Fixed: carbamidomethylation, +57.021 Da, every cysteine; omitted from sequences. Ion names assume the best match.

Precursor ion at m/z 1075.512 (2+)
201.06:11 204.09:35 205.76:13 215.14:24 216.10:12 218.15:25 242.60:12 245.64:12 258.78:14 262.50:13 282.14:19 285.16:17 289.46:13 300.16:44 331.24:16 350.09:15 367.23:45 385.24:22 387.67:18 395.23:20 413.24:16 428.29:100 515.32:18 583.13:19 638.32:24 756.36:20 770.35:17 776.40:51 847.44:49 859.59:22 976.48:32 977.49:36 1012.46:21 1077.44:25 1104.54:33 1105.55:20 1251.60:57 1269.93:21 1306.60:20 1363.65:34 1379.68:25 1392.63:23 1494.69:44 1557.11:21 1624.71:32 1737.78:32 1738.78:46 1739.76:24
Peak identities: y2+ (218.15), y3+ (331.24), y4+ (428.29), y5+ (515.32), y7+ (776.40), y8+ (847.44), y9+ (976.48), y10+ (1104.54), y11+ (1251.60), y12+ (1379.68), y13+ (1494.69), y15+ (1737.78), b3+ (300.16), b4+ (413.24), b3-H2O+ (282.14), b4-H2O+ (395.23), b6-H2O+ (638.32), a2+ (215.14), a4+ (385.24), int. GIN (285.16), y9+ 13C (977.49), y15+ 13C (1738.78)
Proposed peptide: EIGINEDQFQEACTSPLAK (99%)
Mods: only the fixed ones | Chemical formula: C91H144N24O34S | Theoretical neutral mass: 2148.9997 Da | Protein match: Cilia- and flagella-associated protein 36 (Cfap36, Q8C6E0) | Protein's organism: Mus musculus | Stretches of unproven order: E1-G3, N5-E6, C13-T14, A18-K19

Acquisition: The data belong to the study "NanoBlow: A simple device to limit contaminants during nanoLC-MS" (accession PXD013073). The sample material stems from Mus musculus. Recorded for this sample: material: brain tryptic digest; dose: 100 ng peptide injected. Proteins were subjected to digestion with trypsin. The fragmentation method was HCD, and the measurements were made on Q Exactive.